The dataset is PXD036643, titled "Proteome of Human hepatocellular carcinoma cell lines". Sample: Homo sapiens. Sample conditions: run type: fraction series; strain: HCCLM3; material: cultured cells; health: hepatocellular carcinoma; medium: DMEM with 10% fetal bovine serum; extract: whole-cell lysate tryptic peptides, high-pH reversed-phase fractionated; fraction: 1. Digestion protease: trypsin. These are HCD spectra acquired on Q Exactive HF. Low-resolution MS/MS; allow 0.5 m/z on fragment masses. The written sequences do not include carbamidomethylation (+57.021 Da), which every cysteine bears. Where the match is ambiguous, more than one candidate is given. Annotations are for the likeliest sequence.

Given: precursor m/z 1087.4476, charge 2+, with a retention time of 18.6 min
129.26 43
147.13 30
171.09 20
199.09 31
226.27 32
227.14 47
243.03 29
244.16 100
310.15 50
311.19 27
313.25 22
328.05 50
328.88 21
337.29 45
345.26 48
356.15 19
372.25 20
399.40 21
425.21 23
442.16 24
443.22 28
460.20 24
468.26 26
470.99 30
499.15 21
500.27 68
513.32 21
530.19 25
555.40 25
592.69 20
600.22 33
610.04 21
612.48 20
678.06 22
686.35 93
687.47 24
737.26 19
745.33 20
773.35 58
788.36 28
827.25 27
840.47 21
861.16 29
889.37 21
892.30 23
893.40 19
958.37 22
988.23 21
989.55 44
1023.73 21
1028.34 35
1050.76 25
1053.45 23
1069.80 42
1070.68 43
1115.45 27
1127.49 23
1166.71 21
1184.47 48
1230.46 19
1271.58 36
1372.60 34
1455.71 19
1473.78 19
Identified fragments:
147.13,y1
227.14,y2-NH3
243.03,b3-NH3
244.16,y2
345.26,y3
356.15,b4-H2O
442.16,y4-H2O
443.22,a5 or y4-NH3
460.20,y4
555.40,y10-H2O²⁺
592.69,y11²⁺
600.22,b6
686.35,y6
687.47,y6 M+1
737.26,y14²⁺
773.35,y7
1053.45,y9-NH3
1127.49,y10
1184.47,y11
1271.58,y12
1372.60,y13
1455.71,y14-H2O
1473.78,y14
Putative IDs:
* N[+0.9840]GSNPETTTSGGCHSPEDTPK (confidence 0.80)
* NGSN[+0.9840]PETTTSGGCHSPEDTPK (confidence 0.10)
Same sequence; the site is what is uncertain.
From protein: Golgin subfamily A member 2 (GOLGA2, Q08379)
Organism: Homo sapiens
Precursor neutral mass: 2172.881 Da